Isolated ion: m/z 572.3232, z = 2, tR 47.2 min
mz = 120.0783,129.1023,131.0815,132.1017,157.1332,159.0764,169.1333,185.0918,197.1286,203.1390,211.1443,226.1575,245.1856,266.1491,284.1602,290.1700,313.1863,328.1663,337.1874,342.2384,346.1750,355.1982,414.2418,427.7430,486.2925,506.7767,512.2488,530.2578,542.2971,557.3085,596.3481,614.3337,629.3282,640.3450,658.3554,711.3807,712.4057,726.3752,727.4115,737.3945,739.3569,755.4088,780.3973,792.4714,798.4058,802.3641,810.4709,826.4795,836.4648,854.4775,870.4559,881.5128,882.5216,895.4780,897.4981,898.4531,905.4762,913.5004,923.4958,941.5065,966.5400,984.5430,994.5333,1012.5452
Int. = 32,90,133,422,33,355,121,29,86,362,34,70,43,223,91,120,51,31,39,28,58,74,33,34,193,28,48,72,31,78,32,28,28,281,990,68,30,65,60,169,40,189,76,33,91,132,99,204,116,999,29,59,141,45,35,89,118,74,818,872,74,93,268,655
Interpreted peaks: {"131.0815": "internal-SA-CO", "132.1017": "y(1)", "159.0764": "internal-SA", "169.1333": "internal-PV-CO", "185.0918": "internal-PS", "197.1286": "internal-PV", "203.1390": "y(2)", "226.1575": "b(2)", "266.1491": "internal-PVS-H2O", "284.1602": "internal-PVS", "290.1700": "y(3)", "313.1863": "b(3)", "328.1663": "internal-PFT-H2O", "346.1750": "internal-PFT", "355.1982": "internal-PVSA", "427.7430": "b(8)²⁺", "486.2925": "y(5)", "506.7767": "b(10)²⁺", "530.2578": "internal-PSPFT", "542.2971": "internal-PFTPV", "557.3085": "b(5)", "629.3282": "internal-PFTPVS", "640.3450": "b(6)-H2O", "658.3554": "b(6)", "727.4115": "a(7)", "737.3945": "b(7)-H2O", "755.4088": "b(7)", "826.4795": "a(8)", "836.4648": "b(8)-H2O", "854.4775": "b(8)", "923.4958": "b(9)-H2O", "941.5065": "b(9)", "994.5333": "b(10)-H2O", "1012.5452": "b(10)"}
Shortlist:
  KPSPFTPVSAL	99%
Molecular formula: C54H86N12O15
Precursor error: -1.5 ppm
Share of listed intensity explained: 82%
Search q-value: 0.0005
Measured neutral mass: 1142.632 Da
Order not fixed by the main ion series: K1-P2, P4-F5

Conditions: Taxon: Homo sapiens. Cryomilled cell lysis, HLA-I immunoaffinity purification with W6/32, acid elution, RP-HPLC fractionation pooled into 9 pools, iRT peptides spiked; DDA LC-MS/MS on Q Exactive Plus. Sample conditions: strain: C1R.B*07:02; material: B-lymphoblastoid cells; genotype: transfected with HLA-B*07:02; treatment: uninfected; extract: HLA class I peptides immunopurified with W6/32 antibody; fraction: pool 2. There was no protease digestion in this experiment.